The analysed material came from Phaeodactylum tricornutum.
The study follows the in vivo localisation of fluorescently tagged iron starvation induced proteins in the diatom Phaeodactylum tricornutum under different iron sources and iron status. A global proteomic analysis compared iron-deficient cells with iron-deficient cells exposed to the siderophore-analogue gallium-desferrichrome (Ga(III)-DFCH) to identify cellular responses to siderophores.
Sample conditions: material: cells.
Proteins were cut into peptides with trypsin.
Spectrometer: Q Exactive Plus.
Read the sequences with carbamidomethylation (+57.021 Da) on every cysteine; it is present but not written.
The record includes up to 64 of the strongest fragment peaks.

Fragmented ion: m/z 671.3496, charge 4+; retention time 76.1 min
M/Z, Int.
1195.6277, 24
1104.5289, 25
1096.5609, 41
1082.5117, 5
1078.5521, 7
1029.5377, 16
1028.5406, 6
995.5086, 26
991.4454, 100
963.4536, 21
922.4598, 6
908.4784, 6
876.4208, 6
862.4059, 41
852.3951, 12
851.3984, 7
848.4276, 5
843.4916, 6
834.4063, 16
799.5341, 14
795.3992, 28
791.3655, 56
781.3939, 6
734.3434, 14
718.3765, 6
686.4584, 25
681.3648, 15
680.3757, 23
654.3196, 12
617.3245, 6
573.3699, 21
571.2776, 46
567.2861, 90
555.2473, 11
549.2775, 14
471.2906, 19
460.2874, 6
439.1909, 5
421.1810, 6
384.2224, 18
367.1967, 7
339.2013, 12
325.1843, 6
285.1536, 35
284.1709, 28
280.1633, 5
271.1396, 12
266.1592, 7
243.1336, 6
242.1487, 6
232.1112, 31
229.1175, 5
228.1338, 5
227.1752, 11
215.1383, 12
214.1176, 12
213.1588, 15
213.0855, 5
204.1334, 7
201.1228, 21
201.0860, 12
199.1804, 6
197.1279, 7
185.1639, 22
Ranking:
- DRAIDYGAEIVNGLVTSIDIPADHK, 99%
Modified residues: none
Theoretical neutral mass: 2681.3661 Da
Mass error: +1.2 ppm
Explained intensity: 68%
Backbone bonds with an ion: 14 of 24
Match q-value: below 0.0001
Protein: Geranylgeranyl diphosphate reductase, chloroplastic (PTTT1_LOCUS1495, A0A8J9T4A5)
Position in protein: 40-64
Protein's organism: Phaeodactylum tricornutum
Precursor neutral mass: 2681.369 Da
Stretches of unproven order: D1-D5, V11-L14, P21-D23, H24-K25
Marked peaks:
201.0860,internal-AE
201.1228,internal-VT
214.1176,internal-VN
215.1383,internal-EI-CO
229.1175,internal-ID
243.1336,internal-EI
266.1592,y2-H2O
271.1396,internal-VNG
284.1709,y2
285.1536,internal-NGL
384.2224,internal-IVNG
421.1810,internal-PADH
549.2775,y5-H2O
567.2861,y5
571.2776,b5
680.3757,y6
734.3434,b6
791.3655,b7
795.3992,y7
834.4063,a8
862.4059,b8
908.4784,y8
963.4536,a9
991.4454,b9
995.5086,y9
1078.5521,y10-H2O
1096.5609,y10
1104.5289,b10
1195.6277,y11
Probably mixed in: IVLQGSDFSDNKNLQNLLILTAIR [z=4] - b2 213.1588, y4 460.2874, y5 573.3699, y6 686.4584, y7 799.5341